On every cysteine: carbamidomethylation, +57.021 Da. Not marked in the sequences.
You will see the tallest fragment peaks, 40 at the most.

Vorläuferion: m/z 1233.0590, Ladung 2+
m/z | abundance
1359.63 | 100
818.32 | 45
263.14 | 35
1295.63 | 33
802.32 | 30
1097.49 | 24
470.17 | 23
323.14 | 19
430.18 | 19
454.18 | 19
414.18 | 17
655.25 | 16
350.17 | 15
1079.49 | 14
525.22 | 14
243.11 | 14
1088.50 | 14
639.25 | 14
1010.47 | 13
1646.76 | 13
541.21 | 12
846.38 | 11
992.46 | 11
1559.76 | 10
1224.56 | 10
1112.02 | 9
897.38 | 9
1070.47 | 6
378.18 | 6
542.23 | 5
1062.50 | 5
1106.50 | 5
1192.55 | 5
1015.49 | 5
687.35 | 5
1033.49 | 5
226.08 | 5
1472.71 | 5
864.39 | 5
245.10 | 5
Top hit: QNPMANYSSIPAEIM(+15.99)DHSISPF
Confidence: strong
Chemical formula: C107H161N27O36S2 | Calculated mass: 2464.1039 Da | Precursor error: -0.2 ppm | Matched intensity: 62% | Bonds covered: 9 of 21 | From protein: Sulfotransferase 1C4 (SULT1C4, O75897) | Observed mass: 2464.103 Da | Order taken from the database: Q1-N2, P3-Y7, P11-E13, I14-D16, H17-I19, P21-F22
Annotation: 263.14 -> y2 | 350.17 -> y3 | 687.35 -> y6 | 1062.50 -> y9 | 1359.63 -> y12 | 1472.71 -> y13 | 1559.76 -> y14 | 1646.76 -> y15 | 1112.02 -> y20²⁺ | 243.11 -> b2 | 1106.50 -> b10 | 1295.63 -> y12-CH4SO | 226.08 -> b2-NH3 | 323.14 -> b3-NH3 | 454.18 -> b4-NH3 | 525.22 -> b5-NH3 | 639.25 -> b6-NH3 | 802.32 -> b7-NH3 | 1088.50 -> b10-H2O | 1224.56 -> precursor-NH3²⁺ | 414.18 -> internal NPMA

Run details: The analysed material came from Homo sapiens. The spectra were recorded with HCD fragmentation.